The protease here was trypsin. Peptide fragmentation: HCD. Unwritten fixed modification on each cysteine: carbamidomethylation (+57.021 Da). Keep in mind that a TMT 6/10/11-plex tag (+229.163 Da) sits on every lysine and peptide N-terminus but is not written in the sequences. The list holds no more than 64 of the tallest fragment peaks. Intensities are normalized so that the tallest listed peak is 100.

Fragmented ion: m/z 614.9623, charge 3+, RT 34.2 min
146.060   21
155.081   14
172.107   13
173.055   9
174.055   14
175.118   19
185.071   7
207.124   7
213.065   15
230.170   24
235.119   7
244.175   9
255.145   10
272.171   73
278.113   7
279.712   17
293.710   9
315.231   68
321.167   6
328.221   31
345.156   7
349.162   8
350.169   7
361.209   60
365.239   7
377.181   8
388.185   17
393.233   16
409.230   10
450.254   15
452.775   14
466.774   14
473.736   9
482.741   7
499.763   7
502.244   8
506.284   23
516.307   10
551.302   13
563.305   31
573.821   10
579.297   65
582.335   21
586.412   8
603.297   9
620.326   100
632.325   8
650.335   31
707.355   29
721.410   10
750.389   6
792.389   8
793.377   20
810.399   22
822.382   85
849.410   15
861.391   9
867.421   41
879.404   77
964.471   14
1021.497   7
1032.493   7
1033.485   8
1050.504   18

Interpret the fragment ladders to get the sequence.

The precursor m/z of 614.9623 at charge 3+ translates to a neutral mass of 1841.865 Da.

y series, reading in from the C-terminus, initial value water plus a proton (19.018):
y1 175.118: +156.100 = R
y2 272.171: +97.053 = P
y3 409.230: +137.059 = H
y4 506.284: +97.054 = P
y5 563.305: +57.021 = G
y6 620.326: +57.021 = G
y7 810.399: +190.073 = W(+3.99)
y8 867.421: +57.022 = G
y9 964.471: +97.050 = P
y10 1021.497: +57.026 = G
Last y ion to MH+: 821.38 = a stretch that the mass alone does not identify

b series, N-terminal end first, starting from the mass of a proton (1.007):
b1 393.233: +392.226 = Y with the terminal +229.16
b2 450.254: +57.021 = G
b3 579.297: +129.043 = E
b4 650.335: +71.038 = A
b5 707.355: +57.020 = G
b6 822.382: +115.027 = D
b7 879.404: +57.022 = G
b9 1033.485: +154.081 = perhaps G + P (order unknown)

The matching peptide is YGEAGDGPGW(kyn)GGPHPR; 1841.865 Da is its calculated mass.

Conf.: 0.90
Explained peaks:
int. GP 155.081
int. GD 173.055
y1 175.118
int. PH-CO 207.124
cleaved tag 230.170
int. PH 235.119
y2-NH3 255.145
y2 272.171
int. PGW(kyn) 345.156
int. GGPH 349.162
a1 365.239
b1 393.233
y3 409.230
b2 450.254
y9(2+) 482.741
y4 506.284
a3 551.302
y5 563.305
b3 579.297
y6-NH3 603.297
y6 620.326
b4-H2O 632.325
b4 650.335
b5 707.355
y7-NH3 793.377
y7 810.399
b6 822.382
b7-H2O 861.391
y8 867.421
b7 879.404
y9 964.471
y10 1021.497
b9 1033.485